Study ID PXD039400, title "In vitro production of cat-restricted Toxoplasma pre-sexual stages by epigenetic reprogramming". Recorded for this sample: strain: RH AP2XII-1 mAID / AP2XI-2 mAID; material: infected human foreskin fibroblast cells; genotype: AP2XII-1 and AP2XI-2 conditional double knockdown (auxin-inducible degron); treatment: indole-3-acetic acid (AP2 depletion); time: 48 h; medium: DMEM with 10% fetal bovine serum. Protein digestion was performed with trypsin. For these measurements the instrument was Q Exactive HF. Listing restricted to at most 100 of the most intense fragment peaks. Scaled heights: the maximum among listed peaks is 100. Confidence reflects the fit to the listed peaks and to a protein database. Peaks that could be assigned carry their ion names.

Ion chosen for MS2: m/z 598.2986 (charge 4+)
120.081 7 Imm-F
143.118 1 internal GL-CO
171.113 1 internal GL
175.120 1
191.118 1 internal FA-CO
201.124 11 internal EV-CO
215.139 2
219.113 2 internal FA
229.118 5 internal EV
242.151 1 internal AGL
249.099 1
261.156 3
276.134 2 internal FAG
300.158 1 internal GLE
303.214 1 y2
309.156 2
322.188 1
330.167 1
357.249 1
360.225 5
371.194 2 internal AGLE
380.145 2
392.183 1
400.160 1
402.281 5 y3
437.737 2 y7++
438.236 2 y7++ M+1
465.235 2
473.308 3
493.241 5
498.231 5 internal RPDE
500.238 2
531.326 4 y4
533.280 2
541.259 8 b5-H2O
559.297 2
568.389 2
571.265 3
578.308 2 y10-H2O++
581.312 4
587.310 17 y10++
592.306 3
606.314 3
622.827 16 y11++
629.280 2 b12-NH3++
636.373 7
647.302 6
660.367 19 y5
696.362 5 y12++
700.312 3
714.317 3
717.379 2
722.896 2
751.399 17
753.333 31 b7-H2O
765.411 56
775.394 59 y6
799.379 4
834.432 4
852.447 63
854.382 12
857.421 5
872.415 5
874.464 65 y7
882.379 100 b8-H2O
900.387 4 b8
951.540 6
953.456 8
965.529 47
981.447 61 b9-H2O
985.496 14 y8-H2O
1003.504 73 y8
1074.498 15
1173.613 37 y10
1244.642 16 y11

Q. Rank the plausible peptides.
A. EAAMRPDEVFAGLEVDEEVRK
Probability: 99%
Other possibilities: n/a

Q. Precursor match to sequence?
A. Error in ppm: +2.9 (calculated m/z 598.2969).

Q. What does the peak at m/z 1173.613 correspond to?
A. Peak m/z 1173.613 -> y10: the last 10 residues (GLEVDEEVRK), charge 1+.

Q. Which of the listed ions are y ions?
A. y2, y3, y4, y5, y6, y7, y8, y10, y11 and y12.